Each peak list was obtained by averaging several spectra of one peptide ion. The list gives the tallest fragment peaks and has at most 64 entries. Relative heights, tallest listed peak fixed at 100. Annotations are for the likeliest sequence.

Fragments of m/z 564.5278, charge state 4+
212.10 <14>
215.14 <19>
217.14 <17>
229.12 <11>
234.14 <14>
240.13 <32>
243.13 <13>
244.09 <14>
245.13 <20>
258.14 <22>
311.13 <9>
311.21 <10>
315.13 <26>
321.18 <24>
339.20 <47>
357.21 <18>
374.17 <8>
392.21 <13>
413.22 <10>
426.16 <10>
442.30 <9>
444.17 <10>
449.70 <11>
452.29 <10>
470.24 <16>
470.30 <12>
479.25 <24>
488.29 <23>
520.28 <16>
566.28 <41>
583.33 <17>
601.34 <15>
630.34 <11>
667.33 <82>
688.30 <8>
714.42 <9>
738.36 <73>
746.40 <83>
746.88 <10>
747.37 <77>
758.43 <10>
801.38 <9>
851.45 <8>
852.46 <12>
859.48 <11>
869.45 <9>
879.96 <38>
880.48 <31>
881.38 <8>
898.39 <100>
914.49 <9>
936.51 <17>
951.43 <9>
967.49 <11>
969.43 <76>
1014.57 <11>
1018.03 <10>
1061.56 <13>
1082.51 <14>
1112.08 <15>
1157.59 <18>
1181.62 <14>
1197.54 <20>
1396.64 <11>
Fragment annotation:
mz,ion
234.14,y2
321.18,y3
392.21,y4
479.25,y5
566.28,y6
667.33,y7
738.36,y8
898.39,y9
449.70,y9²⁺
969.43,y10
1082.51,y11
1197.54,y12
1396.64,y14
258.14,b3
357.21,b4
470.30,b5
951.43,y10-H2O
339.20,b4-H2O
452.29,b5-H2O
442.30,a5
215.14,LE-CO internal
229.12,DL internal
243.13,LE internal
244.09,QD internal
315.13,AQD internal
444.17,EAQD internal
Peptide call: GLSVLM(ox)LEAQDLAC(cam)ATSSASSK (high, 99%)
Explained intensity: 52%
Bonds covered: 15 of 21
From protein: Aerobic glycerol-3-phosphate dehydrogenase (glpD, P13035)
Residues: 26-47
Species: Escherichia coli

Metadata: Sampled organism(s): Escherichia coli. Fragmentation: HCD.